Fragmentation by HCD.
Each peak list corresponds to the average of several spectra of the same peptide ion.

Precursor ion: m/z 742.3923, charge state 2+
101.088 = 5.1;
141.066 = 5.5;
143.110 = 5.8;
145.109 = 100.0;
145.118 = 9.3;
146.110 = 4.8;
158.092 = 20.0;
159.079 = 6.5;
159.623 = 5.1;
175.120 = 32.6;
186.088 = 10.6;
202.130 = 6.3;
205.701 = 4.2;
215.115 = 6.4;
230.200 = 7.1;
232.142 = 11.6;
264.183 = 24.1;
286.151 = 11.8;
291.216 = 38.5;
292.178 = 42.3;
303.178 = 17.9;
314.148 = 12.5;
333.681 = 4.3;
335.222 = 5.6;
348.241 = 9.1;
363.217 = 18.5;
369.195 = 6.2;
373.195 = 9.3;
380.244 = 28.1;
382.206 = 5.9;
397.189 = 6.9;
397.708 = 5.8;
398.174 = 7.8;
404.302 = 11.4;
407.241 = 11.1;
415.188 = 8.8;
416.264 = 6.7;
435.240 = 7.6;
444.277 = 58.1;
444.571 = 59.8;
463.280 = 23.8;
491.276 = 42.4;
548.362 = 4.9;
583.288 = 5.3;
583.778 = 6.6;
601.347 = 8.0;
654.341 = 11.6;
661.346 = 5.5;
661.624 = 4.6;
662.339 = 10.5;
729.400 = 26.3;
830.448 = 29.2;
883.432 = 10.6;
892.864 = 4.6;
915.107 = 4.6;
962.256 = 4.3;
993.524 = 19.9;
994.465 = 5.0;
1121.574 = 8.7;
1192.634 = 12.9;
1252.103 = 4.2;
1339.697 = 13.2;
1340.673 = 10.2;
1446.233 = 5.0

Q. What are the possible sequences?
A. [+144.1021]-FAQYTGANAIAGR (prob. 0.99)

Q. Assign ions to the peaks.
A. 175.120 -> y1, 232.142 -> y2, 303.178 -> y3, 416.264 -> y4, 601.347 -> y6, 729.400 -> y8, 830.448 -> y9, 993.524 -> y10, 1121.574 -> y11, 292.178 -> b1, 363.217 -> b2, 491.276 -> b3, 654.341 -> b4, 158.092 -> y1-NH3, 215.115 -> y2-NH3, 286.151 -> y3-NH3, 264.183 -> a1, 335.222 -> a2, 463.280 -> a3, 141.066 -> internal TG-H2O, 159.079 -> internal TG, 186.088 -> internal AN, 314.148 -> internal GANA, 145.109 -> whole tag, 146.110 -> whole tag+i

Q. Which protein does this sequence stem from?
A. Small ribosomal subunit protein uS2z (RPSaA, Q08682), residues 94 to 106.

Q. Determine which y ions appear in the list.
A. y1, y2, y3, y4, y6, y8, y9, y10 and y11.

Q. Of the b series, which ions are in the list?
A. b1, b2, b3 and b4.